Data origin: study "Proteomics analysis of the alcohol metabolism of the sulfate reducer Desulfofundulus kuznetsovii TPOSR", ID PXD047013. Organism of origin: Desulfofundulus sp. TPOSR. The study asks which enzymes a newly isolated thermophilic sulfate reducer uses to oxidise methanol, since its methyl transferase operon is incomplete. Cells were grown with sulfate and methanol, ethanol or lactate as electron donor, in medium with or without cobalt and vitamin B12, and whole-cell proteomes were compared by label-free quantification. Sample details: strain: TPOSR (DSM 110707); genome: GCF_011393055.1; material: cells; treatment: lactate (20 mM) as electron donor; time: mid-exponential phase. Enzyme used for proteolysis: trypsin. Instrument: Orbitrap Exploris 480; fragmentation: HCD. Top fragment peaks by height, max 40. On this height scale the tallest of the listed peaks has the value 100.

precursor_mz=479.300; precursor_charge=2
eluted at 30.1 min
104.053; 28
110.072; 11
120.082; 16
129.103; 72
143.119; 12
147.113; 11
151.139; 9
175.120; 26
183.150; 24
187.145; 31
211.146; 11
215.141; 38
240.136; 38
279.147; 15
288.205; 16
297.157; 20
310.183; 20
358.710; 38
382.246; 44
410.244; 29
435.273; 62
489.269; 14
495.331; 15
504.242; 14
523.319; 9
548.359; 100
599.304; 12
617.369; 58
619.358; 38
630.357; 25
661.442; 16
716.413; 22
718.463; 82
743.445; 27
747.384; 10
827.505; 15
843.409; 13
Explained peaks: 175.120 = y1+ +R, 288.205 = y2+ +I, 435.273 = y3+ +F, 548.359 = y4+ +I, 661.442 = y5+ +I, 718.463 = y6+ +G, 240.136 = b2+ +[-17.0265]-QK, 297.157 = b3+ +G, 410.244 = b4+ +I, 279.147 = b3-H2O+, 382.246 = a4+, 120.082 = imm(F)
Candidates:
#1 [-17.0265]-QKGIIFIR, secure, 99%
Chemical formula: C46H76N12O10
Calculated mass: 956.5807 Da
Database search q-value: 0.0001